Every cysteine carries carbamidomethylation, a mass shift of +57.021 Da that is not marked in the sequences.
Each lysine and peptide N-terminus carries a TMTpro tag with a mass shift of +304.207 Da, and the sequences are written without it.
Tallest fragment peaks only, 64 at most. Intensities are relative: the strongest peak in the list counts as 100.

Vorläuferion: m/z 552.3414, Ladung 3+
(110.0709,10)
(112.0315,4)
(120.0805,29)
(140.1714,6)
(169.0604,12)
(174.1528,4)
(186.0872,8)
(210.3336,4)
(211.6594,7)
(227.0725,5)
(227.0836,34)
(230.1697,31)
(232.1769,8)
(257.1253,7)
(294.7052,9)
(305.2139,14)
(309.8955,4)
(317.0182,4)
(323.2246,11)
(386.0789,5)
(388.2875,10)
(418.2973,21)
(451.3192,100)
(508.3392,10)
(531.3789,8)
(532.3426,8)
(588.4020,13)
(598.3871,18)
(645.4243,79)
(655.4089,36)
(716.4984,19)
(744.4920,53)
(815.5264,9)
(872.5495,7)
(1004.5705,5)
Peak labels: 120.0805 imm F, 186.0872 GQ internal, 257.1253 AGQ internal, 305.2139 whole tag, 418.2973 b1, 451.3192 y1, 531.3789 b2, 588.4020 b3, 598.3871 y2, 645.4243 b4, 655.4089 y3, 716.4984 a5, 744.4920 b5, 815.5264 b6, 872.5495 b7
Likeliest peptide: IIGGVAGQGFK - secure, 99%
Calculated mass: 1654.0063 Da | Precursor mass error: -2.4 ppm | Intensity explained: 69% | Cleavages seen: 10 of 10 | Measured neutral mass: 1654.002 Da | Termini: one end was not made by the enzyme | Order not fixed by the main ion series: none

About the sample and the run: The digest was prepared with trypsin. Note that the instrument was Orbitrap Exploris 480. These are deconvoluted peaks, so an ion of higher charge, the precursor included, can appear at its 1+ m/z.